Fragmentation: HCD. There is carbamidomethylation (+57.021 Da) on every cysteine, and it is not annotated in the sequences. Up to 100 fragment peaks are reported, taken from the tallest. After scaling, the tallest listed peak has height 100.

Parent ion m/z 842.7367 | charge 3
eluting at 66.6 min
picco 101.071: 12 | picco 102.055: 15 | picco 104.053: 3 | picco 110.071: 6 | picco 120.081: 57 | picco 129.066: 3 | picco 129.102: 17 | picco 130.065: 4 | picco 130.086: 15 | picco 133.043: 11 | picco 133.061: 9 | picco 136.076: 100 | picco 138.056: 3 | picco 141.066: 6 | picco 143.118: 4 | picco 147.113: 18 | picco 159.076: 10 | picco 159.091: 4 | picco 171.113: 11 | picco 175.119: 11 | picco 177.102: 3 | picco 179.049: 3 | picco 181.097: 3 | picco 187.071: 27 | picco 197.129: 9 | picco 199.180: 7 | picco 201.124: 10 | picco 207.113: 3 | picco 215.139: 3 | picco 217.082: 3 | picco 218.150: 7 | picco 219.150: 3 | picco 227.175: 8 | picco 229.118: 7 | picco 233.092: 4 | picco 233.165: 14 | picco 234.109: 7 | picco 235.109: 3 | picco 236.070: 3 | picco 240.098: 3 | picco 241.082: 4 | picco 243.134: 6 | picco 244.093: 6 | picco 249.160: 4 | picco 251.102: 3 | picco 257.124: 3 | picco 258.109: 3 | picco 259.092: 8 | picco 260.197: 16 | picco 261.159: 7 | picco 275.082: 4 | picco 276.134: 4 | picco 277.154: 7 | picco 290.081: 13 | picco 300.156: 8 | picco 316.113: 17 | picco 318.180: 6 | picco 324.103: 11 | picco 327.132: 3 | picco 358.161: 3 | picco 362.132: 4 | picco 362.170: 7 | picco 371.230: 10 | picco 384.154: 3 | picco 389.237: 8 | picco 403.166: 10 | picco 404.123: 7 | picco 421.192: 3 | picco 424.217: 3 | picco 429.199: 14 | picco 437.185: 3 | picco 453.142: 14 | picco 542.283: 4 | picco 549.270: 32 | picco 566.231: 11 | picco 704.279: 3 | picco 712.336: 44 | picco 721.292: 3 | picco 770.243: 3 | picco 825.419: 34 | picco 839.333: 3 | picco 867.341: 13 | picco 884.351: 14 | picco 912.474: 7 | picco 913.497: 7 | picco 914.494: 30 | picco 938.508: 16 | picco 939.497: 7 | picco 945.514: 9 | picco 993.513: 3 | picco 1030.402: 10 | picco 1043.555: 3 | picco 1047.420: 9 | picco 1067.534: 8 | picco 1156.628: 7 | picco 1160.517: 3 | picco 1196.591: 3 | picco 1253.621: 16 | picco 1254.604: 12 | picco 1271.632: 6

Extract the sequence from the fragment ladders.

Neutral mass 2525.188 Da (precursor m/z 842.7367, 3+).

y ladder (C-terminus first), start = water + proton (19.018):
y1 147.113: +128.095 = K
y2 260.197: +113.084 = L/I
y3 389.237: +129.040 = E
y4 549.270: +160.033 = C(+57.02)
y5 712.336: +163.066 = Y
y6 825.419: +113.083 = L/I
y7 938.508: +113.089 = L/I
y8 1067.534: +129.026 = E
y9 1196.591: +129.057 = E
y10 1253.621: +57.030 = G
Delta (MH+ - last y): 1272.57 = a stretch that the mass alone does not identify

b ions in order from the N-terminus, measured from a proton (1.007):
b2 261.159: +260.152 = a gap that could be F + L/I
b3 421.192: +160.033 = C(+57.02)
b? 721.292: +300.100 = a stretch that the mass alone does not identify
b? 884.351: +163.059 = Y
b? 1047.420: +163.069 = Y
b? 1160.517: +113.097 = L/I

Between the cleavages of b 1160.517 and y 1253.621, by the precursor mass: 113.06 = L/I

Putting the steps together: (260.152 Da)C(300.100 Da)YYLLGEELLYCELK. This is not a full sequence. Each L may be isoleucine.

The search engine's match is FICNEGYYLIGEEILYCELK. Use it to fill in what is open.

260.152: FI, 260.152 by calculation
300.100: NEG, 300.107 by calculation
Its calculated mass is 2525.186 Da, and the precursor gives 2525.188.

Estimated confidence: confident
Peaks accounted for: [(102.055, "Imm-E"), (120.081, "Imm-F"), (129.102, "y(1)-H2O"), (130.086, "y(1)-NH3"), (133.043, "Imm-C(cam)"), (136.076, "Imm-Y"), (143.118, "int(IG-CO)"), (147.113, "y(1)"), (159.076, "int(EG-CO)"), (171.113, "int(IG)"), (187.071, "int(EG)"), (199.180, "int(LI-CO)"), (215.139, "int(EI-CO)"), (227.175, "int(LI)"), (233.165, "a(2)"), (241.082, "int(EE-H2O)"), (243.134, "int(EI)"), (244.093, "int(NE)"), (249.160, "int(YL-CO)"), (259.092, "int(EE)"), (260.197, "y(2)"), (261.159, "b(2)"), (275.082, "int(CN)"), (277.154, "int(YL)"), (290.081, "int(CE)"), (300.156, "int(IGE)"), (316.113, "int(GEE)"), (324.103, "int(YC)"), (327.132, "int(YY)"), (371.230, "y(3)-H2O"), (384.154, "int(GYY)"), (389.237, "y(3)"), (403.166, "int(CEL)"), (404.123, "int(CNE)"), (421.192, "b(3)"), (429.199, "int(IGEE)"), (437.185, "int(LYC)"), (453.142, "int(YCE)"), (549.270, "y(4)"), (566.231, "int(LYCE)"), (704.279, "b(6)-NH3"), (712.336, "y(5)"), (721.292, "b(6)"), (825.419, "y(6)"), (867.341, "b(7)-NH3"), (884.351, "b(7)"), (938.508, "y(7)"), (1030.402, "b(8)-NH3"), (1047.420, "b(8)"), (1067.534, "y(8)"), (1160.517, "b(9)"), (1196.591, "y(9)"), (1253.621, "y(10)")]